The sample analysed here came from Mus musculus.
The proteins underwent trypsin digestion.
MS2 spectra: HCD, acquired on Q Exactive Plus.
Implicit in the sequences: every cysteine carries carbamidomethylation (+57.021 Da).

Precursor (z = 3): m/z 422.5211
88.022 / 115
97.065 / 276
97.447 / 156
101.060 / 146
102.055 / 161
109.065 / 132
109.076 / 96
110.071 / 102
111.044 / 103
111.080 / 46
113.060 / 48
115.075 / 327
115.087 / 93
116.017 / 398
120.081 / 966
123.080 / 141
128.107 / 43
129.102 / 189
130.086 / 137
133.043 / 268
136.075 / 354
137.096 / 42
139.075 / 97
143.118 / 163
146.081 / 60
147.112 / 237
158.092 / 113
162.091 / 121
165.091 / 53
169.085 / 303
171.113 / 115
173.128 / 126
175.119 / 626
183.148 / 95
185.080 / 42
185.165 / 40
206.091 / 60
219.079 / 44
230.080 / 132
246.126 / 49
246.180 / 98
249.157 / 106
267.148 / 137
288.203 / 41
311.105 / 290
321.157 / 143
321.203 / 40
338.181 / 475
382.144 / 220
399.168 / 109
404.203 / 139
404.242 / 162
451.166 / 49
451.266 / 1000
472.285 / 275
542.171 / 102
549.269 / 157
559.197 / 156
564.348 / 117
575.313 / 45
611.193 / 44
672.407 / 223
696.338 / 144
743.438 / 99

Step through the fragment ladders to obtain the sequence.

With m/z 422.5211 and charge 3+, the precursor has a neutral mass of 1264.541 Da.

For the y series, read from the C-terminus and start from water plus a proton (19.018):
y1 175.119: +156.101 = R
y2 338.181: +163.062 = Y
y3 451.266: +113.085 = L/I
y4 564.348: +113.082 = L/I
Mass difference, last y ion to MH+: 701.20 = a stretch of undetermined residues

Reading the b ions from the N-terminus, with a proton (1.007) as the start:
b2 311.105: +310.098 = maybe M(+15.99) + Y; order not shown
b3 382.144: +71.039 = A
b4 542.171: +160.027 = C(+57.02)

Given the precursor mass, the b ion at 542.171 and the y ion at 564.348 break bonds that are 160.04 apart: C(+57.02)

The steps fix (310.098 Da)ACCLLYR, where a mass stands for residues that they leave open. Each L may be isoleucine.

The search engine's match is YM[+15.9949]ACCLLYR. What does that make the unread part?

YM[+15.9949] weighs 310.099, for the gap of 310.098.
Peptide mass: 1264.540 Da (calculated).

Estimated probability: 0.99
Fragment annotation: 133.043 [imm C(cam)], 136.075 [imm Y], 158.092 [y1-NH3], 175.119 [y1], 311.105 [b2], 321.157 [y2-NH3], 338.181 [y2], 382.144 [b3], 451.266 [y3], 542.171 [b4], 564.348 [y4]